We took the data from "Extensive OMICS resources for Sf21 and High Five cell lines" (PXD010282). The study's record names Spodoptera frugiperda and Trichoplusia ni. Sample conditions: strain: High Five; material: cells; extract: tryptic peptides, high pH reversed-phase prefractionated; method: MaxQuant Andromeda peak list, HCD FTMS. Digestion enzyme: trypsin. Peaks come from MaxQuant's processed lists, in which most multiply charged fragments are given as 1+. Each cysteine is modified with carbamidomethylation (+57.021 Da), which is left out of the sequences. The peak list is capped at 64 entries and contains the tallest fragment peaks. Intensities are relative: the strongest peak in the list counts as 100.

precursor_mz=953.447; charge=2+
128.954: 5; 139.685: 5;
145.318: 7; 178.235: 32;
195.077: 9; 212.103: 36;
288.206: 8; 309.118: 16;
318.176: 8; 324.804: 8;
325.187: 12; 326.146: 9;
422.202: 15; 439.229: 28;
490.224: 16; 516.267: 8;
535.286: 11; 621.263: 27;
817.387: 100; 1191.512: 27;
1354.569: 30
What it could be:
1) NPNLIYVCDPVMGDNGK 0.99
Modifications: only the fixed ones
Monoisotopic mass: 1904.8761 Da
Bond coverage: 9 of 16
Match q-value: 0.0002
From protein: Pyridoxal kinase (LOC113499034, A0A7E5W3S8)
Position in protein: 106-122
Protein's organism: Trichoplusia ni
Order taken from the database: N1-P2, V7-D9, P10-V11, G13-D14, N15-K17
Labelled peaks: 817.387 y8; 212.103 b2; 1354.569 y12; 439.229 b4; 1191.512 y11; 621.263 y6; 490.224 y5; 309.118 b3-NH3; 422.202 b4-NH3; 325.187 int PNL; 535.286 b5-NH3; 326.146 b3; 195.077 b2-NH3; 318.176 y3